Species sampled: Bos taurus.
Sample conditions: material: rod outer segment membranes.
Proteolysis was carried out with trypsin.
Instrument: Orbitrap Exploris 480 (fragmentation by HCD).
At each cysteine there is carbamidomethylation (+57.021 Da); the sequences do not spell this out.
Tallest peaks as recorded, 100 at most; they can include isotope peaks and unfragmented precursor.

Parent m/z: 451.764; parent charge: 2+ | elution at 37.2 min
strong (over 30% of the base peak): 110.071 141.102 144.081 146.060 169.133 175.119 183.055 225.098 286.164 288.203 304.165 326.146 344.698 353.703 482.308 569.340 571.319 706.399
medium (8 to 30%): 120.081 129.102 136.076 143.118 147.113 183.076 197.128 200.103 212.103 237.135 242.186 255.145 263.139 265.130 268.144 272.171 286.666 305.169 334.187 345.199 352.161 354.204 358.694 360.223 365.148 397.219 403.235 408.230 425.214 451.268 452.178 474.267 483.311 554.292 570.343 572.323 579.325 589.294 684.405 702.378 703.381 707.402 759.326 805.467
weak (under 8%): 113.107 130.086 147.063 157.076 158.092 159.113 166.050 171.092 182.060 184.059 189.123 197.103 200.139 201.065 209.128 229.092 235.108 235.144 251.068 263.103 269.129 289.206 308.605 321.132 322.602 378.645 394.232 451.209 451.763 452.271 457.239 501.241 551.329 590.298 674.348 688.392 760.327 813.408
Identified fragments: 110.071 = H immonium; 158.092 = y1-NH3; 169.133 = a2; 175.119 = y1; 197.128 = b2; 255.145 = y2-NH3; 272.171 = y2; 334.187 = b3; 344.698 = y6-H2O 2+; 345.199 = y6-H2O 2+ isotope; 353.703 = y6 2+; 354.204 = y6 2+ isotope; 394.232 = y7-H2O 2+; 403.235 = y7 2+; 451.763 = p 2+; 482.308 = y4; 483.311 = y4 isotope; 551.329 = y5-H2O; 569.340 = y5; 570.343 = y5 isotope; 688.392 = y6-H2O; 706.399 = y6; 707.402 = y6 isotope; 805.467 = y7
Leading candidate: PVHSPLPR (confidence 99%)
Modified residues: none | Chemical formula: C41H67N13O10 | Theoretical neutral mass: 901.5134 Da | Intensity explained: 37% | Protein's organism: Bos taurus | Termini: one end was not made by the enzyme | Residues the ladder does not order: P5-L6